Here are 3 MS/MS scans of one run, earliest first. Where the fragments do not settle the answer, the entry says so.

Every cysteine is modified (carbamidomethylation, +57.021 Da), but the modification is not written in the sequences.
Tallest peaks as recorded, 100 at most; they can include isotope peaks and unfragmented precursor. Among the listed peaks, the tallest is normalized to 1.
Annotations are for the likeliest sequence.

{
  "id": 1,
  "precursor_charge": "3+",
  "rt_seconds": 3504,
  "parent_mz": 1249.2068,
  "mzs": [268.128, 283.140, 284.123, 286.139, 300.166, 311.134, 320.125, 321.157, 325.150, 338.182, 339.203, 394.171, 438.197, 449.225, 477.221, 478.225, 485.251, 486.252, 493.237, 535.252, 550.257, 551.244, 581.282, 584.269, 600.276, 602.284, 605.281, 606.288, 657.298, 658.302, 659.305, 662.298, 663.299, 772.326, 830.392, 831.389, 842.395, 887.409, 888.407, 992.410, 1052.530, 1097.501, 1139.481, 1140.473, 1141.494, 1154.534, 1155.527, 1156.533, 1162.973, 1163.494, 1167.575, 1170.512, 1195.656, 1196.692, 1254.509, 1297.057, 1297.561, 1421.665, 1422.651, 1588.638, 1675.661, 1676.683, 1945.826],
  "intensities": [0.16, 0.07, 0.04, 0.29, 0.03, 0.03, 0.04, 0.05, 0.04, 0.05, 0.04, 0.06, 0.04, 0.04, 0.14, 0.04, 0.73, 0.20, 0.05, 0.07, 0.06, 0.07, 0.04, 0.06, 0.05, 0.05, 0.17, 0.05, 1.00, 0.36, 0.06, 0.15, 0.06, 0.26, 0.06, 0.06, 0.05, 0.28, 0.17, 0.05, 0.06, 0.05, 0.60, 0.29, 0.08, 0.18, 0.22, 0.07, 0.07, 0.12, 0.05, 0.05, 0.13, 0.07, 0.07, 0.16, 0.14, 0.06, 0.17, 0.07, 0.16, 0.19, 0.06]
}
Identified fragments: 338.182 y2, 485.251 y3, 600.276 y4, 657.298 y5, 772.326 y6, 992.410 y8, 1139.481 y9, 1254.509 y10, 1588.638 y14, 1675.661 y15, 283.140 b3, 477.221 b5, 605.281 b6, 662.298 b7, 830.392 b9, 887.409 b10, 1097.501 b12, 1154.534 b13, 1421.665 b16, 321.157 y2-NH3, 449.225 a5, 268.128 internal GPP(ox), 284.123 internal P(ox)GP(ox), 320.125 internal DFG, 325.150 internal GPP(ox)G, 438.197 internal P(ox)GP(ox)PG, 493.237 internal PAGPP(ox)G, 535.252 internal PP(ox)GP(ox)PG, 551.244 internal P(ox)GP(ox)PGP(ox), 478.225 b5+i, 486.252 y3+i, 606.288 b6+i, 658.302 y5+i, 659.305 y5+2i, 663.299 b7+i, 831.389 b9+i, 888.407 b10+i, 1155.527 b13+i, 1156.533 b13+2i
Call: GPQGHQGPAGPP(ox)GP(ox)PGP(ox)P(ox)GP(ox)PGVSGGGYDFGYDGDFYR (prob. 0.15); GPQGHQGPAGP(ox)PGPP(ox)GP(ox)P(ox)GP(ox)PGVSGGGYDFGYDGDFYR (prob. 0.15); GPQGHQGPAGP(ox)PGP(ox)PGPP(ox)GP(ox)P(ox)GVSGGGYDFGYDGDFYR (prob. 0.15); GPQGHQGPAGP(ox)PGP(ox)PGP(ox)P(ox)GPP(ox)GVSGGGYDFGYDGDFYR (prob. 0.15)
The site of the modification is ambiguous.

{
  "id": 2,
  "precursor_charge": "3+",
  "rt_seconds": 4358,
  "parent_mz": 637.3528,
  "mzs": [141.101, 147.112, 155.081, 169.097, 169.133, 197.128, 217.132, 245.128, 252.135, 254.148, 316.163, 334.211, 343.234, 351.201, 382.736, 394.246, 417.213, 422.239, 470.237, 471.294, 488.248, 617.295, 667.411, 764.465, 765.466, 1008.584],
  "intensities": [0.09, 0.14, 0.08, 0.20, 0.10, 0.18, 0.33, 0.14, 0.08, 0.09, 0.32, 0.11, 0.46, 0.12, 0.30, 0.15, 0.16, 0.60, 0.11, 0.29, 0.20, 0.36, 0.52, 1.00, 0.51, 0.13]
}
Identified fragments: 147.112 y1, 343.234 y3, 471.294 y5, 667.411 y7, 334.211 y7²⁺, 764.465 y8, 382.736 y8²⁺, 1008.584 y10, 169.097 b2, 316.163 b3, 417.213 b4, 488.248 b5, 617.295 b6, 470.237 b5-H2O, 141.101 a2, 169.133 internal PV-CO, 197.128 internal PV, 217.132 internal PF-CO, 245.128 internal PF, 254.148 internal PVG, 351.201 internal PPVG, 422.239 internal PPVGA, 765.466 y8+i
Call: PAFTAELTAPFPPVGAPVK (prob. 0.99)
Modified residues: none; Precursor error: +0.9 ppm

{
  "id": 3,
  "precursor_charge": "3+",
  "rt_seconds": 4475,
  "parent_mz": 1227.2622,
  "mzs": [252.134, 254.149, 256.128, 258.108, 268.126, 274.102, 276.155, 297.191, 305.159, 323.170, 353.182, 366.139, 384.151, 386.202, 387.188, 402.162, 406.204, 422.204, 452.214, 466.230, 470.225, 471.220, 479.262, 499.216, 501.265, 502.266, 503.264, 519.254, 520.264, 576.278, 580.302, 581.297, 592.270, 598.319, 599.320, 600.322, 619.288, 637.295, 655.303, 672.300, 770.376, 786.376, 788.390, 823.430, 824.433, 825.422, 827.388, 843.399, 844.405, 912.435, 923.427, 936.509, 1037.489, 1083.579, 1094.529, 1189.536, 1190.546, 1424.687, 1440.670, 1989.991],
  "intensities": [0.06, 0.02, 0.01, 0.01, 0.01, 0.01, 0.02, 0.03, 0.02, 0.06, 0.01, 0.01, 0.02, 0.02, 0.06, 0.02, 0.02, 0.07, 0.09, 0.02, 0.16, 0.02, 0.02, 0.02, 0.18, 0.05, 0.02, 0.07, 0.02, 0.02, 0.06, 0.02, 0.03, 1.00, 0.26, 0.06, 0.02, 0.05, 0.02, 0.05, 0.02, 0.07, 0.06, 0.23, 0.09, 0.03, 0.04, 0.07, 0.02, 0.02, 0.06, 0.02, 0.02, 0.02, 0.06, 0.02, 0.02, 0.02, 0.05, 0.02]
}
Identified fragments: nothing assigned
Call: not identified

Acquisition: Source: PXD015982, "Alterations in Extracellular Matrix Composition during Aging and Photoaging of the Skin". Sample conditions: organism: Homo sapiens; material: skin, hip; extract: insoluble ECM fraction (CNBr digest). The protein sample was treated with trypsin for digestion. Instrument for these spectra: LTQ Orbitrap Velos.